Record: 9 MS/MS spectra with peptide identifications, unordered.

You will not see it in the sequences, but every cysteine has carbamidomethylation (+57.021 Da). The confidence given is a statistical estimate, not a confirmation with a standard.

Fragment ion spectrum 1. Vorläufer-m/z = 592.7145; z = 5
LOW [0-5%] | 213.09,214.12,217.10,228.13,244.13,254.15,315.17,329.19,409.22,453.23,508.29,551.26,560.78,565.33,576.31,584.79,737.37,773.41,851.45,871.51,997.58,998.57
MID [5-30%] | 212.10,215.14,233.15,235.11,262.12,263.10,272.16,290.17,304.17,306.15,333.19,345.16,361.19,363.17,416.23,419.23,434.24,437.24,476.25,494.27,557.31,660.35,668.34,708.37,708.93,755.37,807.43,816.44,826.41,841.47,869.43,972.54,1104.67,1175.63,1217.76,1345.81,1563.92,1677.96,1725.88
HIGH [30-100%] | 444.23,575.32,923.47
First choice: ISHAVAEVVNLTPSTHQPYVGVSAFAHK, high
Monoisotopic mass: 2958.5352 Da; Protein: Citramalate synthase (leuA2, A0ABY3YXQ7)
Annotated peaks:
660.35 → y6
816.44 → y8
1175.63 → y11
1725.88 → y16
409.22 → b4
508.29 → b5
708.37 → b7
807.43 → b8

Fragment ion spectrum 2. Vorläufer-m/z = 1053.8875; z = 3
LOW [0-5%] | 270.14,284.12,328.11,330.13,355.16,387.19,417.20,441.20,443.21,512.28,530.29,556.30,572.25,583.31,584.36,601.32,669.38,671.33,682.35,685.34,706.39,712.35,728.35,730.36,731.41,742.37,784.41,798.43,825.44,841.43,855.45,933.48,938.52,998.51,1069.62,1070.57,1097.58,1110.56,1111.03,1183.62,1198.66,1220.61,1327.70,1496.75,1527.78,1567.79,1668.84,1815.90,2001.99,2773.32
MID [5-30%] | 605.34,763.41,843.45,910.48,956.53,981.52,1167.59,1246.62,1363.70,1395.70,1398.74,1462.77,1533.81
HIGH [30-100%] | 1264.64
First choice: TSVELAELILEEAEVAVVPGEAFGTPGYLR, very high
Monoisotopic mass: 3158.6387 Da; Protein: Aminotransferase (SRIMR7_22210, A0ABY3Z8T3)
Annotated peaks:
605.34 → y5
706.39 → y6
763.41 → y7
910.48 → y8
981.52 → y9
1110.56 → y10
1167.59 → y11
1264.64 → y12
1363.70 → y13
682.35 → y13(2+)
1462.77 → y14
1533.81 → y15
417.20 → b4
530.29 → b5
601.32 → b6
730.36 → b7
843.45 → b8
956.53 → b9
1069.62 → b10
1198.66 → b11
1327.70 → b12
1398.74 → b13
1527.78 → b14
1246.62 → y12-H2O
270.14 → b3-H2O
512.28 → b5-H2O
583.31 → b6-H2O
712.35 → b7-H2O
825.44 → b8-H2O
938.52 → b9-H2O
284.12 → int. PGE
330.13 → int. EEA
355.16 → int. PGEA
443.21 → int. ELAE

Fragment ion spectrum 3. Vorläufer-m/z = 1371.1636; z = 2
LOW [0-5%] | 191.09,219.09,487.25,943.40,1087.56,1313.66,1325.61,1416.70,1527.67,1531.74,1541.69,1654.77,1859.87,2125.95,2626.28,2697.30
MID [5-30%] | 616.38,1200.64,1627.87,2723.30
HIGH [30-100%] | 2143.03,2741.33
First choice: DVAVVDGPWRDDTDIPCVDAVVTAR, high
Monoisotopic mass: 2740.3126 Da; Protein: Purine nucleoside phosphorylase (yfiH, A0ABY3Z9S5)
Annotated peaks:
616.38 → y6
1087.56 → y10
1200.64 → y11
1416.70 → y13
1531.74 → y14
2143.03 → y19
2626.28 → y24
1313.66 → y24(2+)
1325.61 → b12
1541.69 → b14
1654.77 → b15
2125.95 → b19
2741.33 → precursor

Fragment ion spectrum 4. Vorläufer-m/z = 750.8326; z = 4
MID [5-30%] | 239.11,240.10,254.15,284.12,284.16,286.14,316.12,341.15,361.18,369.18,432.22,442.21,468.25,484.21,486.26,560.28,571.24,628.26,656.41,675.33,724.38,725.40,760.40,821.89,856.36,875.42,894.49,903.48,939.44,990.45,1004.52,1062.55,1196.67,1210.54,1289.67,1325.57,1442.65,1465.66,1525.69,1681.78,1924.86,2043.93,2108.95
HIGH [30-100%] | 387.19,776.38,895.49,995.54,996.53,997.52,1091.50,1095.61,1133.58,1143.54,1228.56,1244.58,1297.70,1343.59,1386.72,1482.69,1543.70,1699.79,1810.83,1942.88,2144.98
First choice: AEDPASGPMTTDQGVTVDHTDDSLQAGER, very high
Monoisotopic mass: 2999.3051 Da; Protein: Catalase (katE, A0ABY3ZCM1)
Annotated peaks:
361.18 → y3
432.22 → y4
560.28 → y5
760.40 → y7
875.42 → y8
990.45 → y9
1091.50 → y10
1228.56 → y11
1343.59 → y12
1442.65 → y13
1543.70 → y14
821.89 → y15(2+)
1699.79 → y16
1942.88 → y18
2043.93 → y19
2144.98 → y20
316.12 → b3
484.21 → b5
571.24 → b6
628.26 → b7
856.36 → b9
1210.54 → y11-H2O
1325.57 → y12-H2O
1525.69 → y14-H2O
1681.78 → y16-H2O
1810.83 → y17-NH3
1924.86 → y18-H2O
239.11 → int. HT
284.12 → int. DPA

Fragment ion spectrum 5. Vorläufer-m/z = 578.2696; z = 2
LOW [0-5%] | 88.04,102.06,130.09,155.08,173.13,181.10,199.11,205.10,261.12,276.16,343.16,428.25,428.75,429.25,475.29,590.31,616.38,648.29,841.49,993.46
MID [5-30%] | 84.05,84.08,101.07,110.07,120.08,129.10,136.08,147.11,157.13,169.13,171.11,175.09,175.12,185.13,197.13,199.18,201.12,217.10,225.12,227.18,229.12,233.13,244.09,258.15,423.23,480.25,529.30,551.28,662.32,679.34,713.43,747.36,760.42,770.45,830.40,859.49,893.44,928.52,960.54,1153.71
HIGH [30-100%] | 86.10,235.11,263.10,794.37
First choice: DFVDQAGFEK, very high
Monoisotopic mass: 1154.5244 Da; Protein: Sulfurtransferase (SRIMR7_16605, A0ABY3Z0J4)
Annotated peaks:
147.11 → y1
276.16 → y2
423.23 → y3
480.25 → y4
551.28 → y5
679.34 → y6
794.37 → y7
893.44 → y8
263.10 → b2
129.10 → y1-H2O
130.09 → y1-NH3
258.15 → y2-H2O
662.32 → y6-NH3
88.04 → a1
235.11 → a2
205.10 → int. GF
244.09 → int. DQ
343.16 → int. VDQ
84.05 → imm E-H2O
84.08 → imm K-NH3
101.07 → imm Q
102.06 → imm E
120.08 → imm F

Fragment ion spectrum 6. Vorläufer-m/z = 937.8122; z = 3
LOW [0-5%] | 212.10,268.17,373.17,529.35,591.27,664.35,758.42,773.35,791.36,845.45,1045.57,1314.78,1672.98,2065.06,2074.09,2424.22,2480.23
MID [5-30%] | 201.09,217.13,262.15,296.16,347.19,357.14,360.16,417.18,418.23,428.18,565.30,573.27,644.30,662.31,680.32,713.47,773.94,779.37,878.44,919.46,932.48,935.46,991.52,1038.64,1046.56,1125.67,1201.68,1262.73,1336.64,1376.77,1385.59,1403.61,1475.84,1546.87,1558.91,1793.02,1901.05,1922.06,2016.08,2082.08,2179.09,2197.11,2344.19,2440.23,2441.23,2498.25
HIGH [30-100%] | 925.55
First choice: EALGPFDCEFVAVNHSIPDALAVAIR, very high
Monoisotopic mass: 2810.4062 Da; Protein: Ribonuclease J (rnj, A0ABY3YXA4)
Annotated peaks:
529.35 → y5
713.47 → y7
925.55 → y9
1038.64 → y10
1125.67 → y11
1262.73 → y12
1376.77 → y13
1475.84 → y14
1546.87 → y15
773.94 → y15(2+)
1793.02 → y17
1922.06 → y18
2082.08 → y19
2197.11 → y20
2344.19 → y21
2441.23 → y22
2498.25 → y23
201.09 → b2
2065.06 → y19-NH3
2179.09 → y20-H2O
2424.22 → y22-NH3
2480.23 → y23-H2O
296.16 → b3-H2O
268.17 → int. LGP
360.16 → int. PFD
417.18 → int. GPFD

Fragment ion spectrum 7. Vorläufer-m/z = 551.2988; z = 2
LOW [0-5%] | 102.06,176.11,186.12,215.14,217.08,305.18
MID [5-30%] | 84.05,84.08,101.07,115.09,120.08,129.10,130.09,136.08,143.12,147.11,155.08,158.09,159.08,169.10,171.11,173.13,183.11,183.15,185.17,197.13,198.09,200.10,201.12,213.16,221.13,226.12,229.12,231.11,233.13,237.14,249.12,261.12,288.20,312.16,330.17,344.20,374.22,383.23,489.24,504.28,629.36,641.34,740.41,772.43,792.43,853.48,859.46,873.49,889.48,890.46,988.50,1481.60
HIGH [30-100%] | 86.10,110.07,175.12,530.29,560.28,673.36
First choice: LDTVLADAQR, very high
Monoisotopic mass: 1100.5826 Da; Protein: Uncharacterized protein (SRIMR7_11905, A0ABY3YYI0)
Annotated peaks:
175.12 → y1
374.22 → y3
489.24 → y4
560.28 → y5
673.36 → y6
772.43 → y7
873.49 → y8
988.50 → y9
229.12 → b2
330.17 → b3
158.09 → y1-NH3
312.16 → b3-H2O
201.12 → a2
84.05 → imm Q-NH3
86.10 → imm L/I
101.07 → imm Q

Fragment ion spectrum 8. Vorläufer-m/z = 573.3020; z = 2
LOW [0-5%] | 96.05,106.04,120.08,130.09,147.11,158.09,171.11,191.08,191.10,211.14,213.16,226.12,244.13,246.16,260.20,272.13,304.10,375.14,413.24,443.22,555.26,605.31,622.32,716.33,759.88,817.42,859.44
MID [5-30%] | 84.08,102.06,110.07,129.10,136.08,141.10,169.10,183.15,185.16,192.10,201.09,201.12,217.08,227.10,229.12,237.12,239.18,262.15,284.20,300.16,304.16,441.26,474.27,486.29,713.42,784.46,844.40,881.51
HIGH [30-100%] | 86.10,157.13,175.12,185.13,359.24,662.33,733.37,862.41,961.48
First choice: ALVEAGMDIAR, very high
Monoisotopic mass: 1144.5910 Da; Protein: Pyruvate kinase (pyk2, A0ABY3Z8J8)
Annotated peaks:
175.12 → y1
246.16 → y2
359.24 → y3
474.27 → y4
605.31 → y5
662.33 → y6
733.37 → y7
862.41 → y8
961.48 → y9
185.13 → b2
284.20 → b3
413.24 → b4
158.09 → y1-NH3
844.40 → y8-H2O
157.13 → a2
185.16 → int. LV-CO
201.09 → int. EA
201.12 → int. VE-CO
213.16 → int. LV
229.12 → int. VE
300.16 → int. VEA
304.10 → int. GMD
375.14 → int. AGMD
86.10 → imm L/I
102.06 → imm E

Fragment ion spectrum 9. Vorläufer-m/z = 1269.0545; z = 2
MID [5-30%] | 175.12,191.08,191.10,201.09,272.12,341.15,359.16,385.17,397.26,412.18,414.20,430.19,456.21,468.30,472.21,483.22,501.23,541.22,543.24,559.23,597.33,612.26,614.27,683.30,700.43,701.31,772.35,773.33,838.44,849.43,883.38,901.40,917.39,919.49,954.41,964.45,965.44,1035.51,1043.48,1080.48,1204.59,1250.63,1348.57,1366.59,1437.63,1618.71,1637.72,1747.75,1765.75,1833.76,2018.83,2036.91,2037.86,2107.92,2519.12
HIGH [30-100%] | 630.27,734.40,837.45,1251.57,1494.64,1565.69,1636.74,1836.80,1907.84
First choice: ASAEAAEAAEAAGADTADDDHEAHLK, very high
Monoisotopic mass: 2536.0950 Da; Protein: L-noviosyl transferase (novM2, A0ABY3YWG7)
Annotated peaks:
397.26 → y3
468.30 → y4
597.33 → y5
734.40 → y6
849.43 → y7
964.45 → y8
1251.57 → y11
1366.59 → y12
1437.63 → y13
1494.64 → y14
1565.69 → y15
1636.74 → y16
1765.75 → y17
883.38 → y17(2+)
1836.80 → y18
1907.84 → y19
954.41 → y19(2+)
2036.91 → y20
2107.92 → y21
359.16 → b4
430.19 → b5
501.23 → b6
630.27 → b7
701.31 → b8
772.35 → b9
901.40 → b10
1043.48 → b12
1348.57 → y12-H2O
1618.71 → y16-H2O
1747.75 → y17-H2O
341.15 → b4-H2O
412.18 → b5-H2O
483.22 → b6-H2O
612.26 → b7-H2O
683.30 → b8-H2O
201.09 → int. AE
272.12 → int. AEA

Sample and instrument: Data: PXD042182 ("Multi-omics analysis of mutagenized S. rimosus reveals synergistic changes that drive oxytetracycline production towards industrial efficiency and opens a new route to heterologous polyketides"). Source organism: Streptomyces rimosus subsp. rimosus. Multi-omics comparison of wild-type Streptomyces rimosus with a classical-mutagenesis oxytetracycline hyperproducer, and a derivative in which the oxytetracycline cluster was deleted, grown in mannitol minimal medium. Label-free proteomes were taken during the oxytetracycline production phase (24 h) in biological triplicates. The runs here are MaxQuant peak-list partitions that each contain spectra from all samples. Peptides were produced with trypsin as the protease. Spectra were acquired on Q Exactive HF. The software merged each recognised isotope cluster into one peak at charge 1.